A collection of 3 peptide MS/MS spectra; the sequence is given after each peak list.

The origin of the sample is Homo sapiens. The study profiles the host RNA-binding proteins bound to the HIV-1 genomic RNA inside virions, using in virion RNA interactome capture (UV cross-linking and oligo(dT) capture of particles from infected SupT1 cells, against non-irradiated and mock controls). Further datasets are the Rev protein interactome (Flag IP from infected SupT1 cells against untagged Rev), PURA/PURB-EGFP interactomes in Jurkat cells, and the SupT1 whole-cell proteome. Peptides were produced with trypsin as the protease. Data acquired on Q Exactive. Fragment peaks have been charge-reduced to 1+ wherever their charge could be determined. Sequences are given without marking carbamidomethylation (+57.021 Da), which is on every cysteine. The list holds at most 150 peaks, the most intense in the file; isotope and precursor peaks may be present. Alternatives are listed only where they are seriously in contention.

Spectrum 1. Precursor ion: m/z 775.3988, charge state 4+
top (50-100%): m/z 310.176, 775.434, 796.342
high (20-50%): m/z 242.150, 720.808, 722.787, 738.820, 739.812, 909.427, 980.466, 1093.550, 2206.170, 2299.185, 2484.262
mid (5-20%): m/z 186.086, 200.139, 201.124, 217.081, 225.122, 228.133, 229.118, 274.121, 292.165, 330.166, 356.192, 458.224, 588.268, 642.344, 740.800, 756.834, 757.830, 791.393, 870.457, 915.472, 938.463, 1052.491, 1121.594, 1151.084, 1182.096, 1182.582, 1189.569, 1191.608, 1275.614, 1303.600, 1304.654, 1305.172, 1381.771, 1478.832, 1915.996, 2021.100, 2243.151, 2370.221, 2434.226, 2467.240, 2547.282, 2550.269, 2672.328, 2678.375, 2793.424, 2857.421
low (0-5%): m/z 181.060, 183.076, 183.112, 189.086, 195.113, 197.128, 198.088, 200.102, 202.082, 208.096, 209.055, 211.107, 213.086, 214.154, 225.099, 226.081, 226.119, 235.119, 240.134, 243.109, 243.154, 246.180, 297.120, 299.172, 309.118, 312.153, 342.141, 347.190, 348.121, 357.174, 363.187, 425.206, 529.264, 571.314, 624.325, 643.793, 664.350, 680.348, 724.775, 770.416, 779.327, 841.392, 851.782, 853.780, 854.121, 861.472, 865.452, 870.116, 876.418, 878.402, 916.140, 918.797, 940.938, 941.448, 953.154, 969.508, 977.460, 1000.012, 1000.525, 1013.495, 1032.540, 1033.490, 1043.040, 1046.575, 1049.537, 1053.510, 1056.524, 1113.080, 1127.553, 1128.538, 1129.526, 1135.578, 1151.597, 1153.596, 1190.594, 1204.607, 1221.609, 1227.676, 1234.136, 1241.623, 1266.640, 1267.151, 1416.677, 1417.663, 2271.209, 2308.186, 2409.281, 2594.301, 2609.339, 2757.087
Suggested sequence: IQNAGGSVM[Oxidation]IQRVNGSLAVSRALGDYDYK 0.90
Mass error: +1.5 ppm; Backbone bonds with an ion: 10 of 28; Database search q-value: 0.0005
Peak annotations: 214.15 a2 | 225.12 b2-NH3 | 242.15 b2 | 243.15 b2 iso1 | 292.17 y2-H2O | 310.18 y2 | 356.19 b3 | 425.21 y3 | 588.27 y4 | 791.39 y21 3+ | 953.15 y27 3+ | 1000.01 b20 2+ | 1056.52 y19 2+ | 1113.08 y20 2+ | 2308.19 y21-CH4SO | 2672.33 y25 | 2793.42 y27-CH4SO | 2857.42 y27

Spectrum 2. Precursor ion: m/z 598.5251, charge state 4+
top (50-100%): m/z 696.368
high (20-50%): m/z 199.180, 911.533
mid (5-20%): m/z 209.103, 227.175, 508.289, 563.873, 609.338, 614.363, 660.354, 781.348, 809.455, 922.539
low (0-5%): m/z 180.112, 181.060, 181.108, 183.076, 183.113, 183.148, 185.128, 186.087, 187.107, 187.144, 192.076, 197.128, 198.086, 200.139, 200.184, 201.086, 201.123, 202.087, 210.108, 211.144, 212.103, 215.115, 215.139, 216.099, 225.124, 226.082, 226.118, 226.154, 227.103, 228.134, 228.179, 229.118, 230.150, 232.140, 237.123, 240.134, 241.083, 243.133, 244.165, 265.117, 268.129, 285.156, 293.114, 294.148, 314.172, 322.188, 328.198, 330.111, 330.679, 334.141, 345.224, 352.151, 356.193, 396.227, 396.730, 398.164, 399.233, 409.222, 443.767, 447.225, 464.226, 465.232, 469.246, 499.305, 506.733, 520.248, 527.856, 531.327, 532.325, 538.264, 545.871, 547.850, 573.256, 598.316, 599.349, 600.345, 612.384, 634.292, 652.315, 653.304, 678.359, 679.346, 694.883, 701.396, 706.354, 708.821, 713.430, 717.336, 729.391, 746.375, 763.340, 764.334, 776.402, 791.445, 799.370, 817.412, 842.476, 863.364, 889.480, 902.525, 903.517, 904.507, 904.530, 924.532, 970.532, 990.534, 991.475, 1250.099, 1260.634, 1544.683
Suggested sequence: AHLSENELEALEKNDM[Oxidation]EQM[Oxidation]K 0.90
Mass error: -0.7 ppm; Backbone bonds with an ion: 7 of 19; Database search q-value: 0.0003
Peak annotations: 181.11 a2 | 209.10 b2 | 210.11 b2 iso1 | 230.15 y2-CH4SO | 294.15 y2 | 322.19 b3 | 409.22 b4 | 520.25 b5-H2O | 538.26 b5 | 634.29 b6-H2O | 652.32 b6 | 763.34 b7-H2O | 781.35 b7

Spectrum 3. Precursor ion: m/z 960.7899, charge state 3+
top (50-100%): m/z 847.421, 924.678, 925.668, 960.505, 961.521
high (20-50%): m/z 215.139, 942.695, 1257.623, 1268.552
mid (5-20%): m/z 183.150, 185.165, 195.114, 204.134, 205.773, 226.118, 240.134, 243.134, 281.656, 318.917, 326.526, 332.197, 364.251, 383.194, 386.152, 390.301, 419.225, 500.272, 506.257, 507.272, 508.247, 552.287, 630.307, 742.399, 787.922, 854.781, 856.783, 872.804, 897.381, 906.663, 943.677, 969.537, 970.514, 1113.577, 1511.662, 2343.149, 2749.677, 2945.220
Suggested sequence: LEKEIETYHNLLEGGQEDFESSGAGK 0.90
Mass error: +0.6 ppm; Backbone bonds with an ion: 9 of 25; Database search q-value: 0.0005
Peak annotations: 204.13 y2 | 215.14 a2 | 243.13 b2 | 332.20 y4 | 419.23 y5 | 500.27 b4 | 506.26 y6 | 742.40 b6 | 1257.62 b10 | 1268.55 y13